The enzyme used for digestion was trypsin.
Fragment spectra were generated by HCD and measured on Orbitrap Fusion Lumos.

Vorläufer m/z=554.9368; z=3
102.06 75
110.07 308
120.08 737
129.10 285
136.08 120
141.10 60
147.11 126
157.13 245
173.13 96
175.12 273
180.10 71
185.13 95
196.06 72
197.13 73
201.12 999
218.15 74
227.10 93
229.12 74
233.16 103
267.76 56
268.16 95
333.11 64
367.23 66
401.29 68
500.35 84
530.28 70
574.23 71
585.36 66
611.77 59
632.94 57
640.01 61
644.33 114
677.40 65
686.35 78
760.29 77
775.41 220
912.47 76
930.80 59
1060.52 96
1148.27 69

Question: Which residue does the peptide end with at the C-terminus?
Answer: Arginine (R)

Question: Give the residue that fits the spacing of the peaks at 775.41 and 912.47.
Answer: A difference of 137.06 is observed; it matches histidine (H), residue mass 137.06.

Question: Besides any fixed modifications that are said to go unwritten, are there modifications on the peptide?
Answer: Affirmative: oxidation on M3 and carbamidomethylation on C8.

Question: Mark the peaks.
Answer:
201.12  a2
120.08  F immonium
110.07  H immonium
175.12  y1
775.41  y6
644.33  y10 2+
500.35  y4
912.47  y7
229.12  b2
530.28  y8 2+
401.29  y3

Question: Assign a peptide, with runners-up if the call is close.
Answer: DLM[Oxidation]DIFHC[Carbamidomethyl]DVLIR, probability 0.99

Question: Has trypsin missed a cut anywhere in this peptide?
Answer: Zero missed sites.

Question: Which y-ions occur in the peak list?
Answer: y1, y3, y4, y6, y7, y8 and y10.